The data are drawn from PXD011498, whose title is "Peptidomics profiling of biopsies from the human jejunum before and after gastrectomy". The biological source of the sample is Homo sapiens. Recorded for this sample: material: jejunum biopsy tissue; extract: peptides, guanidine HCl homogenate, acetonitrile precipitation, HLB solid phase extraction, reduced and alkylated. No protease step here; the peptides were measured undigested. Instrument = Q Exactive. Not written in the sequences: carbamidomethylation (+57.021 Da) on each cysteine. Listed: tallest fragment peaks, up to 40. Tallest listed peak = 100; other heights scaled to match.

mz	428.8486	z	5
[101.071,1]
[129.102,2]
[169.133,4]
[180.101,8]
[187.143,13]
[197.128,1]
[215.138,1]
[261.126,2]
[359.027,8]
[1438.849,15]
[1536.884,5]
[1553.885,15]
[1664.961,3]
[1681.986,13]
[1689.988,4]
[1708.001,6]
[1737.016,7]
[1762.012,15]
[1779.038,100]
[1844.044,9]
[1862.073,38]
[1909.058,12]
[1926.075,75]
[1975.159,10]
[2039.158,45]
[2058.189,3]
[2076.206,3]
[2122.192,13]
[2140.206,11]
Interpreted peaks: y_13+ (1553.885) | y_14+ (1681.986) | y_15+ (1779.038) | y_16+ (1926.075) | y_17+ (2039.158) | b_2+ (215.138) | y_14-NH3+ (1664.961) | y_15-NH3+ (1762.012) | y_16-CH4SO+ (1862.073) | y_16-NH3+ (1909.058) | y_17-CH4SO+ (1975.159) | b_2-H2O+ (197.128) | a_2+ (187.143) | parent+ (2140.206) | int IM[Oxidation] (261.126) | immonium Q (101.071)
Ranking: {"TIM[Oxidation]PKDIQLARRIRGERA": "strong"}
Mods: oxidation on M3
Intensity explained: 80%
Backbone bonds with an ion: 5 of 17
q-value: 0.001
Precursor neutral mass: 2139.207 Da